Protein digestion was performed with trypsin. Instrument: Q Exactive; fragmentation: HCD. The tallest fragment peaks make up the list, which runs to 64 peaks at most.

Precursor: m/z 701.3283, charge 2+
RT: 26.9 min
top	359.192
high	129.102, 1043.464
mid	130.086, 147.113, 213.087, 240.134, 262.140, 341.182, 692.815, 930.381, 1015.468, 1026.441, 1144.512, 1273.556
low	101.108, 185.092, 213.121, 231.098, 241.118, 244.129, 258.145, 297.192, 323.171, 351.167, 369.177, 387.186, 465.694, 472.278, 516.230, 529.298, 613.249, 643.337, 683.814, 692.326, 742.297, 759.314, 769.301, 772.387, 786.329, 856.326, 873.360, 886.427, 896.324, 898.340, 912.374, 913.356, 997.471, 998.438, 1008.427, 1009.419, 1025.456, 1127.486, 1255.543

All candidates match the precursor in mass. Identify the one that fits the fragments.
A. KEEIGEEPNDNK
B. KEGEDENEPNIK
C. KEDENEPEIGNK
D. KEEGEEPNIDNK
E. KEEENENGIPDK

Answer: E
Series b and y, matched ions: 7 for A, 5 for B, 5 for C, 7 for D and 20 for E.

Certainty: high, 99%
Interpreted peaks: 359.192 = y3; 1043.464 = b9; 129.102 = y1-H2O; 147.113 = y1; 1015.468 = y9; 262.140 = y2; 1026.441 = b9-NH3; 692.815 = p-NH3^2; 1273.556 = y11; 1144.512 = y10; 341.182 = y3-H2O; 240.134 = b2-H2O; 930.381 = b8; 213.087 = PD internal; 130.086 = y1-NH3; 1025.456 = b9-H2O; 1255.543 = b11; 913.356 = b8-NH3; 886.427 = y8; 998.438 = y9-NH3; 643.337 = y6; 529.298 = y5; 101.108 = a1; 258.145 = b2; 759.314 = b6; 692.326 = p-H2O^2; 185.092 = PD-CO internal; 387.186 = b3; 613.249 = b5-NH3; 516.230 = b4; 472.278 = y4; 772.387 = y7; 241.118 = b2-NH3; 244.129 = y2-H2O; 465.694 = b8^2; 873.360 = b7; 369.177 = b3-H2O; 912.374 = b8-H2O; 856.326 = b7-NH3; 1127.486 = y10-NH3